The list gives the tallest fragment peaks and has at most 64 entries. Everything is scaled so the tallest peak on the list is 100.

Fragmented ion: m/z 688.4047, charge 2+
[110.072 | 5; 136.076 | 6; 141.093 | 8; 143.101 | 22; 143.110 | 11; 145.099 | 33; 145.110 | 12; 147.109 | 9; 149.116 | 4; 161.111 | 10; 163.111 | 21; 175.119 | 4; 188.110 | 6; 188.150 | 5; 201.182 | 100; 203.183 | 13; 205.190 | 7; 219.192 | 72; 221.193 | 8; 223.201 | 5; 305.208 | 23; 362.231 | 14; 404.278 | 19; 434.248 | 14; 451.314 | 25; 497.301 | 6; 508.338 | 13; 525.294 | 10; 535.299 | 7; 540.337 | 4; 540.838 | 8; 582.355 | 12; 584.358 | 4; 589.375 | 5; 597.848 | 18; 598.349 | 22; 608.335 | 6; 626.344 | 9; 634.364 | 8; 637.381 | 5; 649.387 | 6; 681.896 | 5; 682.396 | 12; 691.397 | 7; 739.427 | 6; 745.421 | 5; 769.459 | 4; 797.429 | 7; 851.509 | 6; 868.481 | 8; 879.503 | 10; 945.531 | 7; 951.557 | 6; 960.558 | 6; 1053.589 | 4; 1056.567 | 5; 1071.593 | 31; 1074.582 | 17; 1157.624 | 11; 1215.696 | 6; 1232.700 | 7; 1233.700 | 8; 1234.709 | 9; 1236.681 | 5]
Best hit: [iTRAQ8plex]-GYTLEGK[iTRAQ8plex], probability 99%
Elemental formula: C48[13C]14H102N14[15N]2O18; Calculated monoisotopic mass: 1374.7968 Da; Mass error: -1.4 ppm; Share of listed intensity explained: 17%; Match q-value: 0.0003; From protein: Phenylalanine--tRNA ligase beta subunit (C7M84_008703, A0A3R7PPA5); Location: 525-531; Species: Penaeus vannamei; Precursor neutral mass: 1374.795 Da; Order not shown by the fragments: none
Peak assignments:
136.076 → imm Y
362.231 → b1
451.314 → y1
497.301 → a2
508.338 → y2
525.294 → b2
598.349 → a3
608.335 → b3-H2O
626.344 → b3
637.381 → y3
739.427 → b4
851.509 → y5
868.481 → b5

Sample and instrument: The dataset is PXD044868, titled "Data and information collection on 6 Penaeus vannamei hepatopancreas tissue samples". Origin (species): Penaeus vannamei. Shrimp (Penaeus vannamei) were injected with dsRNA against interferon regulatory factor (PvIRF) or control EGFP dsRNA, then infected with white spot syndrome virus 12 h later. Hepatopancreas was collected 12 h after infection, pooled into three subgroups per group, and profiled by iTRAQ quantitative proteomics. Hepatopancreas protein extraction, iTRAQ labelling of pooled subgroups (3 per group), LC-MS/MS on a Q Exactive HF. Sample conditions: material: hepatopancreas; treatment: white spot syndrome virus infection; time: 12 h post infection. Enzyme: trypsin. Instrument = Q Exactive HF.